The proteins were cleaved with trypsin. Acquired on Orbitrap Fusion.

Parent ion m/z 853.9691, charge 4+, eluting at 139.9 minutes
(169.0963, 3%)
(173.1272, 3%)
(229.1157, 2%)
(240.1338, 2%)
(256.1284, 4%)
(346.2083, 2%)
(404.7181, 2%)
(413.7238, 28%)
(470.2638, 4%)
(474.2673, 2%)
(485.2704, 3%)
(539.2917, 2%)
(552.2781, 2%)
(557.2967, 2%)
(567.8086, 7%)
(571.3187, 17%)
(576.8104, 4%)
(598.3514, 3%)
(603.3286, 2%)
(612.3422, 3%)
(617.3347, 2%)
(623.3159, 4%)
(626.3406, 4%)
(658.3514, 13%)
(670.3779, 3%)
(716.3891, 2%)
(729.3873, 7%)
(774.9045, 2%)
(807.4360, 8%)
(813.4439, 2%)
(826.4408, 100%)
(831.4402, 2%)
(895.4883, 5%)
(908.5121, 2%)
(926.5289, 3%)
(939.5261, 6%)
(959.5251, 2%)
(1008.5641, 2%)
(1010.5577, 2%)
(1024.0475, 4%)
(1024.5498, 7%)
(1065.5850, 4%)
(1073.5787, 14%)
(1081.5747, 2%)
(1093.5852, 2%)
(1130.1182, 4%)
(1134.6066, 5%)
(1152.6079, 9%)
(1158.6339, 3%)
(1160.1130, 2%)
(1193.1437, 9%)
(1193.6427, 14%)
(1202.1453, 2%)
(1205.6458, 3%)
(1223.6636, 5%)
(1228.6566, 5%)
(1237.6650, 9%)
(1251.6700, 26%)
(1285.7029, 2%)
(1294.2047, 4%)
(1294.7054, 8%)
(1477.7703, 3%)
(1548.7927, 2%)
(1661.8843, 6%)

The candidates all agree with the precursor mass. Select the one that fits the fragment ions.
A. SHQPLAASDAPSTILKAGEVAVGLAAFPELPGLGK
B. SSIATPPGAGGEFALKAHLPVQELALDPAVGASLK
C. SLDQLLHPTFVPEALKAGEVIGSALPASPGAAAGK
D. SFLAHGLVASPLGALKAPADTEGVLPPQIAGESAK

C, peptide SLDQLLHPTFVPEALKAGEVIGSALPASPGAAAGK. Per candidate, the matched b and y ions number 3 for A, 2 for B, 31 for C and 2 for D.

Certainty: confident
Marked peaks:
- 826.4408: y10+
- 413.7238: y10++
- 1251.6700: b11+
- 571.3187: y7+
- 1193.6427: b23-NH3++
- 1073.5787: b20++
- 658.3514: y8+
- 1237.6650: b24++
- 1152.6079: b10+
- 1193.1437: b23-H2O++
- 1294.7054: y28-H2O++
- 807.4360: b7+
- 567.8086: b10-H2O++
- 729.3873: y9+
- 1024.5498: y23-NH3++
- 1661.8843: b15+
- 939.5261: y11+
- 1228.6566: b24-H2O++
- 1134.6066: b10-H2O+
- 895.4883: b16++
- 256.1284: internal-PAS
- 1024.0475: b19++
- 1130.1182: b21++
- 470.2638: y11++
- 626.3406: b11++
- 576.8104: b10++
- 1294.2047: b25++
- 670.3779: b6+
- 1158.6339: b22++
- 169.0963: internal-PA
- 1477.7703: b13+
- 173.1272: a2+
- 1548.7927: b14+
- 404.7181: y10-H2O++
- 229.1157: internal-LD
- 1202.1453: b23++
- 774.9045: b14++
- 346.2083: y4+
- 1010.5577: y12+
- 959.5251: b18++
- 1285.7029: b25-NH3++
- 831.4402: b15++
- 617.3347: b11-H2O++
- 474.2673: y6+
- 557.2967: b5+